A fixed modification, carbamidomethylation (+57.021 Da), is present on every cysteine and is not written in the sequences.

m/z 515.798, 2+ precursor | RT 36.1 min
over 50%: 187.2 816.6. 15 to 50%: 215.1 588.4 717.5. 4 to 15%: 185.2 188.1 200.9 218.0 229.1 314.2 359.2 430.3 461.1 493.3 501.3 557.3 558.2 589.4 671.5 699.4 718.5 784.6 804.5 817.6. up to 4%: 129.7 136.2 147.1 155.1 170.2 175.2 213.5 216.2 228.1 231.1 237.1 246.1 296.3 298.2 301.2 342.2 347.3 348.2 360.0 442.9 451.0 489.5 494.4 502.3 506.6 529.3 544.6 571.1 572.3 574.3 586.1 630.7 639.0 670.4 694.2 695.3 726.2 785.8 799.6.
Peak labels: y1 +R (175.2), y2 +A (246.1), y3 +I (359.2), y4 +A (430.3), y5 +A (501.3), y6 +S (588.4), y7 +E (717.5), y8 +V (816.6), b2 +TI (215.1), b3 +V (314.2), y2-H2O (228.1), y2-NH3 (229.1), y3-NH3 (342.2), y7-H2O (699.4), a2 (187.2), y3+i (360.0), y6+i (589.4), y7+i (718.5), y8+i (817.6)
Top hit: TIVESAAIAR
Est. probability: 99%
PTMs: none
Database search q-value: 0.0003
Observed mass: 1029.581 Da
Order not fixed by the main ion series: T1-I2

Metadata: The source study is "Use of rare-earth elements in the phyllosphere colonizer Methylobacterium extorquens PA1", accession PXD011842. The sample was prepared from Methylorubrum extorquens PA1. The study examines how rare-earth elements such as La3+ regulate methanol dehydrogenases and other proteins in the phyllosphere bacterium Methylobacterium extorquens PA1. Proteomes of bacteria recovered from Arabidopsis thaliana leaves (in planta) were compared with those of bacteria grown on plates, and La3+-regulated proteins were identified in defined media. Sample conditions: strain: PA1; material: bacterial cells. Cleavage enzyme: trypsin. Spectra were acquired by HCD fragmentation; the instrument was Orbitrap Fusion. Expect fragment mass errors of up to 0.5 m/z.